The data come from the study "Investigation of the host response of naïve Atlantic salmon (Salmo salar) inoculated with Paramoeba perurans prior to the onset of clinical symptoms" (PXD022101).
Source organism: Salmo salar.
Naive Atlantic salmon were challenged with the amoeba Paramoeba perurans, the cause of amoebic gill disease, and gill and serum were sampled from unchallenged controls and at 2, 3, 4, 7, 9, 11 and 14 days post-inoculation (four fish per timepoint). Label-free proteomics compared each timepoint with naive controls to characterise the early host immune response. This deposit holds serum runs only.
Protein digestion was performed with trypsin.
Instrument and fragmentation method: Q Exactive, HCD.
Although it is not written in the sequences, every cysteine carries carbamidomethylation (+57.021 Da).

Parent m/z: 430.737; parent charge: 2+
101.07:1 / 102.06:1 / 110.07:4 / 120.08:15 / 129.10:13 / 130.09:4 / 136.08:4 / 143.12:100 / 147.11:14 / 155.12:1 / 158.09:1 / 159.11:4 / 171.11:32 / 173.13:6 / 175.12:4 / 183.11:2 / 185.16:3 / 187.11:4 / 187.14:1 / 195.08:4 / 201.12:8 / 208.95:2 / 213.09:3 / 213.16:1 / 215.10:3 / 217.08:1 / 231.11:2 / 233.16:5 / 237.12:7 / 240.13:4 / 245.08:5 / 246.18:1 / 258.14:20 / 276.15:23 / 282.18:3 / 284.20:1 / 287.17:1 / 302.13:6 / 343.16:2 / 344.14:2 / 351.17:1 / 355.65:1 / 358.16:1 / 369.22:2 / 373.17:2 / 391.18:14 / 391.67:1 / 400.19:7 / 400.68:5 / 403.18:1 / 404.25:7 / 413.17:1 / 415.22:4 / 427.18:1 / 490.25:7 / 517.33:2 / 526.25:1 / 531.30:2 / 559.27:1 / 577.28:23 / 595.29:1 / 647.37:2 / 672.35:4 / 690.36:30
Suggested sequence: AVLSVDEK
Confidence: confident
PTMs: none
Formula: C37H65N9O14
Calculated monoisotopic mass: 859.4651 Da
Matched intensity: 77%
Cleavages seen: 6 of 7
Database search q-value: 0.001
From protein: Alpha-1-antitrypsin homolog (LOC106608112, A0A1S3SAE4)
Residues: 368-375
Precursor neutral mass: 859.459 Da
Residues whose order the peaks leave open: A1-V2
Assigned peaks: 147.11 is y1+; 276.15 is y2+; 391.18 is y3+; 490.25 is y4+; 577.28 is y5+; 690.36 is y6+; 171.11 is b2+; 284.20 is b3+; 129.10 is y1-H2O+; 130.09 is y1-NH3+; 258.14 is y2-H2O+; 373.17 is y3-H2O+; 559.27 is y5-H2O+; 672.35 is y6-H2O+; 143.12 is a2+; 159.11 is internal SV-CO; 173.13 is internal LS-CO; 183.11 is internal LS-H2O; 185.16 is internal VL-CO; 187.11 is internal SV; 201.12 is internal LS; 213.16 is internal VL; 215.10 is internal VD; 217.08 is internal DE-CO; 245.08 is internal DE; 302.13 is internal SVD; 344.14 is internal VDE; 415.22 is internal LSVD; 102.06 is immonium E